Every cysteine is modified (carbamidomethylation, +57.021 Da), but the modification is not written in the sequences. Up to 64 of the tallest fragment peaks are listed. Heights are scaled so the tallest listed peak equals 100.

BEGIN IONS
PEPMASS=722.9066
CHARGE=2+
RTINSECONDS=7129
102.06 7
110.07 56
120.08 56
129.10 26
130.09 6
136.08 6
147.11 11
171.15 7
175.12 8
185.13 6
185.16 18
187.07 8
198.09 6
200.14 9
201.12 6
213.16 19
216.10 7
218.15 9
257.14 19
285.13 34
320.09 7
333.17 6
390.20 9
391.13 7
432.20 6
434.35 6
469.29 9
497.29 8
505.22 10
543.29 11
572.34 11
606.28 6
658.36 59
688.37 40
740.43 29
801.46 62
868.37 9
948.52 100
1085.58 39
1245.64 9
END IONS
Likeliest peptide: VLFHFLTVQANR
Reliability: 0.99
PTMs: none; Calculated mass: 1443.7987 Da; Mass error: -0.0 ppm; Matched intensity: 63%; Bonds covered: 6 of 11; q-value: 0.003; Precursor neutral mass: 1443.799 Da; Cleavage: one end was not made by the enzyme; Order not fixed by the main ion series: V1-L2, T7-N11
Fragment assignments: [(110.07, "immonium H"), (120.08, "immonium F"), (175.12, "y(1)"), (185.16, "a(2)"), (201.12, "int TV"), (213.16, "b(2)"), (257.14, "int FH-CO"), (285.13, "int FH"), (469.29, "a(4)"), (497.29, "b(4)"), (543.29, "y(9)(2+)"), (688.37, "y(6)"), (801.46, "y(7)"), (948.52, "y(8)"), (1085.58, "y(9)")]

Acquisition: The peptides come from proteins digested with trypsin. Recorded on Q Exactive Plus.